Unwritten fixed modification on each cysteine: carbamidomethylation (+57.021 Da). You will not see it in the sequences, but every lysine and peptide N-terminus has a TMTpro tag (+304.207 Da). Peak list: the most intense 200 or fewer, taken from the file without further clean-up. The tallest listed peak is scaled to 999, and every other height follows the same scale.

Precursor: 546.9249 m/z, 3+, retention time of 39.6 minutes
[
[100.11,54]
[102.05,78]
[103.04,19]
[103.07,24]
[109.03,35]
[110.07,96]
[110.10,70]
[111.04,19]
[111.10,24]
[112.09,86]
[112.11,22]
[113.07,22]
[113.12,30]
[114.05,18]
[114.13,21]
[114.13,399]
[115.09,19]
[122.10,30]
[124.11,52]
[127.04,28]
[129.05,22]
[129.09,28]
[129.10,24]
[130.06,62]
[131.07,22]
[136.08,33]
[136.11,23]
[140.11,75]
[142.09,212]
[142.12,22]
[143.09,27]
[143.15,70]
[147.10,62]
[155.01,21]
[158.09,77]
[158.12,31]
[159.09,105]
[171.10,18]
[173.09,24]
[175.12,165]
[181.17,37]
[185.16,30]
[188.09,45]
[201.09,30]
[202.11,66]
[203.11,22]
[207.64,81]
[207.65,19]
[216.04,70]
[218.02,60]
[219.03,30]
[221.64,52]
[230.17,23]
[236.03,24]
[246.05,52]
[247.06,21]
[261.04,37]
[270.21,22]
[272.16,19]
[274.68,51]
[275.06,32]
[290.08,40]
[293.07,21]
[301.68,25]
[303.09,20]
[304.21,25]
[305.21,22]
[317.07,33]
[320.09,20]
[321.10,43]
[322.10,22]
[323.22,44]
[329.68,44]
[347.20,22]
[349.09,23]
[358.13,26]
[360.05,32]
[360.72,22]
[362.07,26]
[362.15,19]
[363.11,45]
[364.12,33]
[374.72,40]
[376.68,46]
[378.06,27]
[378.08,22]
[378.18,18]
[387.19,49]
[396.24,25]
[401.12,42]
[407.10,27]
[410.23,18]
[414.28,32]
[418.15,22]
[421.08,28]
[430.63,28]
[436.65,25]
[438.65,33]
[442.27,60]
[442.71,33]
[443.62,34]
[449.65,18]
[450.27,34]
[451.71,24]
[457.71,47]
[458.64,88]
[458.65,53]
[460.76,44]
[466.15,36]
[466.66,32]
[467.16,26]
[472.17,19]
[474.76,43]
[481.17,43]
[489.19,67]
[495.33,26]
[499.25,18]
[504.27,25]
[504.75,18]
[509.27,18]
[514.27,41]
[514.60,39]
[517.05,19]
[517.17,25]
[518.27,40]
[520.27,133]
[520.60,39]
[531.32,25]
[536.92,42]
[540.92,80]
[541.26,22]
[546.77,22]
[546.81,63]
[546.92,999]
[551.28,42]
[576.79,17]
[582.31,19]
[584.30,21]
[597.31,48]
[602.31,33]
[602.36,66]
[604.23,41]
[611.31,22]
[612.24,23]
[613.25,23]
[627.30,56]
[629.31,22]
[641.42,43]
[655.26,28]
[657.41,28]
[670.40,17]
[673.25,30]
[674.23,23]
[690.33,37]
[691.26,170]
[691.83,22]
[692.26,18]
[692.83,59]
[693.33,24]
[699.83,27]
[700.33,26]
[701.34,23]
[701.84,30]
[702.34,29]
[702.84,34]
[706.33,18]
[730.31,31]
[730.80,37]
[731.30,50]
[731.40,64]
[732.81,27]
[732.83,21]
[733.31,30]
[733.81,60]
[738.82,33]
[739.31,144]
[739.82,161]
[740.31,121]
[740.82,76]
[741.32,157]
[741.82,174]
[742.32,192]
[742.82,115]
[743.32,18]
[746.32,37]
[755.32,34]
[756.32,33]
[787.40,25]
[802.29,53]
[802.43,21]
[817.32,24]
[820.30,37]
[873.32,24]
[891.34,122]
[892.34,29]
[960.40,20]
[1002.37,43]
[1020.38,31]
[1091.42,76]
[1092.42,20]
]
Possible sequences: {"SRAEAESWY[+79.9663]R": "99%"}
Elemental formula: C62[13C]7H105N18[15N]2O24P
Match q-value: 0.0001
Neutral mass: 1637.753 Da
What each peak is: immonium E at 102.05 | immonium R-NH3 at 112.09 | immonium Y at 136.08 | y1-NH3+ at 158.09 | immonium W at 159.09 | y1+ at 175.12 | immonium Y(ph) at 216.04 | b2++ at 274.68 | b3-NH3++ at 301.68 | cleaved tag at 305.21 | b4++ at 374.72 | y2-NH3+ at 401.12 | b5++ at 410.23 | y2+ at 418.15 | b6++ at 474.76 | b7-H2O++ at 509.27 | precursor-H3PO4+++ at 514.27 | precursor-H3PO4+++ iso1 at 514.60 | b7++ at 518.27 | b2-NH3+ at 531.32 | precursor-H2O+++ at 540.92 | precursor-H2O+++ iso1 at 541.26 | precursor+++ at 546.92 | b8-H2O++ at 602.31 | b3-NH3+ at 602.36 | y3+ at 604.23 | b8++ at 611.31 | y4-H2O+ at 673.25 | y4-NH3+ at 674.23 | y4+ at 691.26 | y4+ iso1 at 692.26 | b4-NH3+ at 731.40 | b9++ at 732.83 | y5-H2O+ at 802.29 | b5-NH3+ at 802.43 | y5+ at 820.30 | y6-H2O+ at 873.32 | y6+ at 891.34 | y6+ iso1 at 892.34 | y7-H2O+ at 1002.37 | y7+ at 1020.38 | y8+ at 1091.42 | y8+ iso1 at 1092.42

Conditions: The sample was sourced from Homo sapiens. Experimental condition: strain: Panc 04.03; material: pancreatic cancer cells. Enzyme: trypsin. Spectra were acquired by HCD fragmentation; the instrument was Orbitrap Exploris 480.